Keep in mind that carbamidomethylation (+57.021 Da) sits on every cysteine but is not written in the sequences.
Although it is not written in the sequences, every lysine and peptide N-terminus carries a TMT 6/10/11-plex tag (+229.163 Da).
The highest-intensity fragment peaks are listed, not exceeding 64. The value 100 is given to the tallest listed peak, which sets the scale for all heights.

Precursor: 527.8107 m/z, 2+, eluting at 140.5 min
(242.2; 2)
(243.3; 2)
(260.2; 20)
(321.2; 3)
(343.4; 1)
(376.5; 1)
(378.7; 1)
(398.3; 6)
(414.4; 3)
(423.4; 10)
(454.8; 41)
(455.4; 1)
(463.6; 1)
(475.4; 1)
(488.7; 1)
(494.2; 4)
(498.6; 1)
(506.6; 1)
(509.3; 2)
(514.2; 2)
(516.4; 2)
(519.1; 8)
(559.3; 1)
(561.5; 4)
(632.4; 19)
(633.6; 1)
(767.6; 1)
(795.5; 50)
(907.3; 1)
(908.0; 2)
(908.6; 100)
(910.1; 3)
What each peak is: {"y2 +LQ": 260.2, "y3 +Y": 423.4, "y4 +A": 494.2, "b2 +LA": 414.4, "b3 +F": 561.5, "b4 +A": 632.4, "b5 +Y": 795.5, "b6 +L": 908.6, "prec-H2O++": 519.1}
Sequence: LAFAYLQ, confident
Mods: only the fixed ones | Chemical formula: C49[13C]4H80N9[15N]O12 | Share of listed intensity explained: 74% | Backbone bonds with an ion: 5 of 6 | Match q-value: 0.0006 | From protein: 25.3 kDa vesicle transport protein (PAPYR_937, A0ABQ8UT58) | Residues: 82-88 | Species: Paratrimastix pyriformis | Neutral mass: 1053.607 Da

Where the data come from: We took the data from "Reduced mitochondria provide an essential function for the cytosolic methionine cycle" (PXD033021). The analysed material came from Paratrimastix pyriformis. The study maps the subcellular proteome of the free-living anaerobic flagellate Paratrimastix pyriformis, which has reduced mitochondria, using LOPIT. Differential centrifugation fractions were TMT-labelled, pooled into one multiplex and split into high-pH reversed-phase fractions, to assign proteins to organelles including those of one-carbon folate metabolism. Experimental condition: material: cells; tmt channels: differential centrifugation subcellular fractions (LOPIT). Digestion of the proteins employed trypsin. Fragmentation was carried out by CID, with Orbitrap Fusion as the instrument. Low-resolution MS/MS; allow 0.5 m/z on fragment masses.